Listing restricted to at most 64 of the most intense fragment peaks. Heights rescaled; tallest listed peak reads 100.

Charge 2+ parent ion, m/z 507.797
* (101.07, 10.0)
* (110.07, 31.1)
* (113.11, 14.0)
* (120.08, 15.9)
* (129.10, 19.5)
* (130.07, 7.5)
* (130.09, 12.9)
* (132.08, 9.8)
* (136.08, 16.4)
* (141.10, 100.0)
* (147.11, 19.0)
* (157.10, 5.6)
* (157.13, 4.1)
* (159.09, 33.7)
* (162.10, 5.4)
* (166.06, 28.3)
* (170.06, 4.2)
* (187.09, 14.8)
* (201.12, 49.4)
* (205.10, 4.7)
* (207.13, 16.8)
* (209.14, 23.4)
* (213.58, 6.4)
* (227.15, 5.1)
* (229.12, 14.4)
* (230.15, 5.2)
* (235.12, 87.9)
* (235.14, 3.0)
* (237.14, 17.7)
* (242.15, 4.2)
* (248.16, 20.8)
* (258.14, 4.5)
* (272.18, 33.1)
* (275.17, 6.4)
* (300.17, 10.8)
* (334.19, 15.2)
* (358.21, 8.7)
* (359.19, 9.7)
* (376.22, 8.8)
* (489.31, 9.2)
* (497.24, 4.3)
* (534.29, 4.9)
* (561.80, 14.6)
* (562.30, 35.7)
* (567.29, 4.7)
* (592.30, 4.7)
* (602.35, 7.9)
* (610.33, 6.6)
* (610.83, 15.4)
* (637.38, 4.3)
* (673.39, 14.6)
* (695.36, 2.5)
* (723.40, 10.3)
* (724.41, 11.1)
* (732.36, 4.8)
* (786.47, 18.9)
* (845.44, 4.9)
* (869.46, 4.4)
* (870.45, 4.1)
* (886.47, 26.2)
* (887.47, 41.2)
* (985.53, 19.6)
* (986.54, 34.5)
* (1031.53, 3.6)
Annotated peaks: 147.11 y1 +K | 275.17 y2 +Q | 602.35 y5 +DIV | 673.39 y6 +A | 786.47 y7 +L | 229.12 b2 +DI | 129.10 y1-18 | 130.09 y1-17 | 258.14 y2-17 | 201.12 a2 | 101.07 immonium Q
ID: DILADIVQK - 90%
Modified residues: none | Intensity explained: 17% | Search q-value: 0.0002 | Source protein: Aldehyde oxidase 1 (Aox1, O54754) | Location: 316-324 | Stretches of unproven order: D1-I2, D5-V7
Apparently also in the isolation window: IWPHVYSFLQTK (3+, m/z 506.94): 248.16 y2 | 300.17 b2 | 376.22 y3 | 489.31 y4 | 534.29 b4 | 723.40 y6 | 886.47 y7 | 985.53 y8

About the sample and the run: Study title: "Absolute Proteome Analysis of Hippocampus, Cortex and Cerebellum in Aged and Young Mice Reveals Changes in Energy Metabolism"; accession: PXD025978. Species sampled: Mus musculus. Sample conditions: strain: C57BL/10J; extract: SDS lysate, MED FASP LysC and trypsin digest. Protein cleavage by trypsin. Instrument = Q Exactive HF; fragmentation = HCD.